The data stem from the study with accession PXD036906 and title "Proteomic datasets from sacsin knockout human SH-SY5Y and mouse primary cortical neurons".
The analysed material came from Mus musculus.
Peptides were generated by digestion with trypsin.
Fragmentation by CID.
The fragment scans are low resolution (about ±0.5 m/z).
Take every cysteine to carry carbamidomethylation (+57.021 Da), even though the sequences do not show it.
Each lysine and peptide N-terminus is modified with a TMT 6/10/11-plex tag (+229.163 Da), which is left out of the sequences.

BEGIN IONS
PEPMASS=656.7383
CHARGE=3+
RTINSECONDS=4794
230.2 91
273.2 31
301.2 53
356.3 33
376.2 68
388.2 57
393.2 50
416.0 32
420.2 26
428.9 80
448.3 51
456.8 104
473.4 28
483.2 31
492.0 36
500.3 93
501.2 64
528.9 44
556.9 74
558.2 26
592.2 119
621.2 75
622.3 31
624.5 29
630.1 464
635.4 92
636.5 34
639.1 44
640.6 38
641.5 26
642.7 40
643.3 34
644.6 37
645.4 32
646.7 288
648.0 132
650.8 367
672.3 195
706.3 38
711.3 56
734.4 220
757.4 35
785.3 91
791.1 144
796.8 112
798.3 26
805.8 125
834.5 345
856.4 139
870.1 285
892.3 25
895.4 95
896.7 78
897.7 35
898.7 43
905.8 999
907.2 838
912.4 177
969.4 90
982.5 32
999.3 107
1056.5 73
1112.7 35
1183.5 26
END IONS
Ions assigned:
m/z 376.2: y1
m/z 912.4: y6
m/z 456.8: y6^2
m/z 500.3: y7^2
m/z 592.2: y9^2
m/z 734.4: y12^2
m/z 791.1: y13^2
m/z 834.5: y14^2
m/z 388.2: b2
m/z 558.2: b4
m/z 672.3: b5
m/z 785.3: b6
m/z 856.4: b7
m/z 969.4: b8
m/z 1056.5: b9
m/z 528.9: b9^2
m/z 796.8: b14^2
m/z 711.3: y4-17
m/z 895.4: y6-17
m/z 483.2: b3-18
m/z 650.8: parent-18^3
Possible identities:
  ASIGNIALSPSPVRK	0.99
Elemental formula: C82[13C]8H156N22[15N]2O24
Calculated monoisotopic mass: 1967.1933 Da
Precursor mass error: -0.1 ppm
Matched intensity: 36%
Cleavages seen: 10 of 14
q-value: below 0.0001
Protein: SH3-containing GRB2-like protein 3-interacting protein 1 (Sgip1, Q8VD37)
Stretches of unproven order: P10-R14